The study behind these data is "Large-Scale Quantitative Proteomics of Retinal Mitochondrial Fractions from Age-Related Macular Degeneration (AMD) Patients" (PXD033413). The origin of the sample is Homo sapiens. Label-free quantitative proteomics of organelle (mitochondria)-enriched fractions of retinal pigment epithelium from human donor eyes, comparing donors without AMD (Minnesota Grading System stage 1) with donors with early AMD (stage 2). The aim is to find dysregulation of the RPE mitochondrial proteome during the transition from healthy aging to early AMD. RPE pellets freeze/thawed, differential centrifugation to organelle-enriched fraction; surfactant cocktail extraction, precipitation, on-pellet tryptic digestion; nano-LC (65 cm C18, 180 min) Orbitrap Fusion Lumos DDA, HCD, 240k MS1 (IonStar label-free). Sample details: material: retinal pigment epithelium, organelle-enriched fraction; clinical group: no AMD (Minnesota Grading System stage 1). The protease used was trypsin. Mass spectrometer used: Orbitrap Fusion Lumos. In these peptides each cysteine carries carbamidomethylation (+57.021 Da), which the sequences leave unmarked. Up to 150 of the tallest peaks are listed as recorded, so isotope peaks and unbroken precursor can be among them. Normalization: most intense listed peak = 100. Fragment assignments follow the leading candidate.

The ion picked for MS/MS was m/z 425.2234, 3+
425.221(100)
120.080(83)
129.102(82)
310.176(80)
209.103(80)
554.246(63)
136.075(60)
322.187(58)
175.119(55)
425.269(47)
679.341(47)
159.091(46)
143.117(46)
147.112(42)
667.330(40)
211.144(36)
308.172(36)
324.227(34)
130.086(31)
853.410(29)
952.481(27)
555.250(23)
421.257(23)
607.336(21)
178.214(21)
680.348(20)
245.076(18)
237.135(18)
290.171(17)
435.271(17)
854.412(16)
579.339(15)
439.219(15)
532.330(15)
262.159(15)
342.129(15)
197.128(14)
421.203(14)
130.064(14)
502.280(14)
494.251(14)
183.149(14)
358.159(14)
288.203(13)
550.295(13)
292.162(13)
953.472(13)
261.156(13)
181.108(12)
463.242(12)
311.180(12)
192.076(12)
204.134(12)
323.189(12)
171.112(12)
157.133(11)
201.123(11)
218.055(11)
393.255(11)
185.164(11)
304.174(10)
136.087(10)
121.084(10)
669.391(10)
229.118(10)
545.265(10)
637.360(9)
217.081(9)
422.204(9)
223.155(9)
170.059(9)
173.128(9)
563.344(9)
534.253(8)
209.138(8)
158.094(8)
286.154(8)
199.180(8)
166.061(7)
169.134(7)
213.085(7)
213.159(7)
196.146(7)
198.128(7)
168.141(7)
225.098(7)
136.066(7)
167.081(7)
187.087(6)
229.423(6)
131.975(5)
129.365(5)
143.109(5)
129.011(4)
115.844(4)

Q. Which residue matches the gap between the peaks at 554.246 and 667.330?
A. Gap of 113.084 observed, consistent with residue mass 113.084 for leucine or isoleucine (L/I).

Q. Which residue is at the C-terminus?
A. K, that is, lysine.

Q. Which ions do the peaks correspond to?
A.
129.102 y1-H2O
310.176 y2
554.246 y4
136.075 imm. Y
322.187 b3
159.091 imm. W
147.112 y1
667.330 y5
308.172 int AHV
130.086 y1-NH3
853.410 y6
952.481 y7
555.250 y4 iso1
421.257 b4
607.336 b5
854.412 y6 iso1
579.339 a5
439.219 y3
494.251 int AHVW
358.159 int LDE
311.180 y2 iso1
323.189 b3 iso1
157.133 a2
304.174 b5^2

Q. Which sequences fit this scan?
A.
1) LAHVWLDEYK: 99%

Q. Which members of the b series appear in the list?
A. b3, b4 and b5.

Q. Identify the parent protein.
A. Polypeptide N-acetylgalactosaminyltransferase 11 (GALNT11, Q8NCW6), residues 402 to 411.